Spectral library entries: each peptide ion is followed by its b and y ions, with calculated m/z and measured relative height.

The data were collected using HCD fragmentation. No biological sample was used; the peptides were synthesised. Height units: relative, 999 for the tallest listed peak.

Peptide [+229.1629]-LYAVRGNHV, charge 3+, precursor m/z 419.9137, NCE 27
peak 118.086 110 [y1]
peak 255.145 40 [y2]
peak 343.254 30 [b1]
peak 416.766 30 [b5++]
peak 426.210 20 [y4]
peak 445.276 10 [b6++]
peak 458.243 20 [y8++]
peak 502.298 999 [b7++]
peak 506.318 40 [b2]
peak 570.827 639 [b8++]
peak 577.355 70 [b3]

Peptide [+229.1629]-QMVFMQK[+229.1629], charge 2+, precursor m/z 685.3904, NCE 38
peak 358.229 999 [b1]
peak 376.276 490 [y1]
peak 489.269 819 [b2]
peak 504.334 390 [y2]
peak 588.338 659 [b3]
peak 635.375 410 [y3]
peak 735.406 440 [b4]
peak 782.443 529 [y4]
peak 866.447 220 [b5]
peak 881.512 240 [y5]
peak 994.505 120 [b6]
peak 1012.552 320 [y6]

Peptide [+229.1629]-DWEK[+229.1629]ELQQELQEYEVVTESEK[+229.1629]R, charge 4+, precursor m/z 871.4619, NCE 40
peak 175.119 360 [y1]
peak 266.692 380 [y2++]
peak 345.197 500 [b1]
peak 374.729 290 [y4++]
peak 439.251 70 [y5++]
peak 489.775 80 [y6++]
peak 509.292 230 [b4++]
peak 531.276 120 [b2]
peak 532.377 180 [y2]
peak 539.309 120 [y7++]
peak 573.813 789 [b5++]
peak 588.843 240 [y8++]
peak 630.355 609 [b6++]
peak 653.364 110 [y9++]
peak 660.319 230 [b3]
peak 694.385 739 [b7++]
peak 734.896 180 [y10++]
peak 748.451 140 [y4]
peak 758.414 529 [b8++]
peak 799.417 170 [y11++]
peak 822.935 999 [b9++]
peak 863.446 230 [y12++]
peak 877.494 130 [y5]
peak 879.477 390 [b10++]
peak 919.989 130 [y13++]
peak 943.507 360 [b11++]
peak 978.542 310 [y6]
peak 984.510 100 [y14++]
peak 1008.028 230 [b12++]
peak 1046.884 100 [y21+++]
peak 1077.610 290 [y7]
peak 1089.560 80 [b13++]
peak 1103.576 170 [b21+++]
peak 1146.620 110 [b5]
peak 1154.081 110 [b14++]
peak 1176.679 170 [y8]
peak 1305.721 100 [y9]
peak 1387.762 70 [b7]
peak 1468.785 180 [y10]
peak 1597.827 80 [y11]

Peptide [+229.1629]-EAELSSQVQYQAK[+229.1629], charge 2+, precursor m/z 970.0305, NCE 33
peak 359.213 589 [b1]
peak 376.276 869 [y1]
peak 430.250 360 [b2]
peak 447.313 689 [y2]
peak 559.292 999 [b3]
peak 575.371 529 [y3]
peak 590.830 30 [y8++]
peak 672.377 669 [b4]
peak 738.435 619 [y4]
peak 759.409 460 [b5]
peak 790.928 90 [y12++]
peak 846.441 220 [b6]
peak 866.493 629 [y5]
peak 965.562 360 [y6]
peak 974.499 539 [b7]
peak 1073.568 450 [b8]
peak 1093.620 140 [y7]
peak 1180.652 270 [y8]
peak 1201.626 340 [b9]
peak 1267.684 370 [y9]
peak 1364.690 160 [b10]
peak 1380.768 210 [y10]
peak 1492.748 110 [b11]
peak 1509.811 70 [y11]
peak 1563.785 80 [b12]
peak 1580.848 100 [y12]

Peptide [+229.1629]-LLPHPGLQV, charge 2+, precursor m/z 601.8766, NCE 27
peak 246.145 80 [y2]
peak 343.254 50 [b1]
peak 345.729 100 [b4++]
peak 359.229 20 [y3]
peak 394.255 10 [b5++]
peak 422.766 140 [b6++]
peak 456.338 190 [b2]
peak 479.308 440 [b7++]
peak 513.303 969 [y5]
peak 543.337 659 [b8++]
peak 553.391 20 [b3]
peak 690.450 999 [b4]
peak 747.415 30 [y7]
peak 957.608 30 [b7]

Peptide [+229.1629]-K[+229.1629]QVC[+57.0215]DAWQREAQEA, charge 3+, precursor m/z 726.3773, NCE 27
peak 219.098 34 [y2]
peak 294.218 80 [b1++]
peak 347.156 34 [y3]
peak 358.247 126 [b2++]
peak 407.781 276 [b3++]
peak 418.193 11 [y4]
peak 487.797 126 [b4++]
peak 545.310 999 [b5++]
peak 580.829 264 [b6++]
peak 587.428 34 [b1]
peak 673.868 172 [b7++]
peak 737.897 138 [b8++]
peak 815.948 11 [b9++]
peak 831.396 46 [y7]
peak 880.469 46 [b10++]
peak 915.988 57 [b11++]
peak 980.017 115 [b12++]
peak 1044.538 11 [b13++]
peak 1088.512 241 [y9]
peak 1203.539 34 [y10]

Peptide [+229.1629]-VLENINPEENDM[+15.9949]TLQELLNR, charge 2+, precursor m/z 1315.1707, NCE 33
peak 175.119 150 [y1]
peak 289.162 120 [y2]
peak 329.239 549 [b1]
peak 402.246 110 [y3]
peak 442.323 370 [b2]
peak 515.330 230 [y4]
peak 571.365 529 [b3]
peak 644.373 110 [y5]
peak 685.408 659 [b4]
peak 772.431 110 [y6]
peak 798.492 639 [b5]
peak 859.407 20 [y14++]
peak 885.515 150 [y7]
peak 912.535 999 [b6]
peak 986.563 90 [y8]
peak 1133.598 130 [y9]
peak 1138.631 100 [b8]
peak 1248.625 30 [y10]
peak 1267.673 90 [b9]
peak 1362.668 50 [y11]
peak 1381.716 30 [b10]
peak 1491.711 20 [y12]
peak 1496.743 110 [b11]
peak 1717.806 90 [y14]
peak 1831.849 20 [y15]

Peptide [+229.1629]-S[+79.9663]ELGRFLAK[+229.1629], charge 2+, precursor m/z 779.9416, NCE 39
peak 376.276 999 [y1]
peak 397.169 30 [b1]
peak 432.287 50 [y5++]
peak 447.313 430 [y2]
peak 460.798 120 [y6++]
peak 517.340 609 [y7++]
peak 526.211 30 [b2]
peak 560.397 300 [y3]
peak 581.861 170 [y8++]
peak 707.465 480 [y4]
peak 920.588 90 [y6]
peak 1033.672 190 [y7]
peak 1162.715 30 [y8]

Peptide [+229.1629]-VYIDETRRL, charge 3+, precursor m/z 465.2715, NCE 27
peak 273.180 599 [y4++]
peak 288.203 20 [y2]
peak 329.239 80 [b1]
peak 337.701 999 [y5++]
peak 395.214 20 [y6++]
peak 492.302 210 [b2]
peak 533.288 50 [y8++]
peak 553.806 20 [b7++]
peak 605.386 80 [b3]
peak 720.413 509 [b4]
peak 849.456 170 [b5]

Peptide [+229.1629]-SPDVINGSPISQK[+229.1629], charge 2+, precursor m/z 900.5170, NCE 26
peak 317.202 749 [b1]
peak 376.276 330 [y1]
peak 504.334 170 [y2]
peak 529.282 999 [b3]
peak 591.366 360 [y3]
peak 628.350 340 [b4]
peak 741.434 410 [b5]
peak 742.420 480 [y12++]
peak 801.503 579 [y5]
peak 855.477 240 [b6]
peak 888.535 160 [y6]
peak 912.499 80 [b7]
peak 945.557 430 [y7]
peak 999.531 370 [b8]
peak 1059.600 440 [y8]
peak 1172.684 310 [y9]
peak 1209.668 190 [b10]
peak 1271.752 569 [y10]
peak 1296.700 60 [b11]
peak 1424.758 90 [b12]
peak 1483.832 490 [y12]

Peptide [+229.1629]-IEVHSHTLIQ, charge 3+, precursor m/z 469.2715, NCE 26
peak 147.076 683 [y1]
peak 260.160 163 [y2]
peak 354.716 20 [b4++]
peak 398.232 20 [b5++]
peak 466.761 235 [b6++]
peak 472.297 82 [b2]
peak 517.285 795 [b7++]
peak 571.365 61 [b3]
peak 573.827 999 [b8++]
peak 630.369 449 [b9++]
peak 708.424 102 [b4]
peak 795.456 102 [b5]
peak 932.515 20 [b6]

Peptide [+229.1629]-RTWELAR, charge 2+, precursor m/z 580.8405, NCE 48
peak 175.119 999 [y1]
peak 246.156 80 [y2]
peak 359.240 110 [y3]
peak 386.271 100 [b1]
peak 401.724 160 [b4++]
peak 487.319 30 [b2]
peak 488.283 40 [y4]
peak 673.398 20 [b3]
peak 674.362 80 [y5]
peak 775.410 130 [y6]
peak 802.441 180 [b4]
peak 915.525 40 [b5]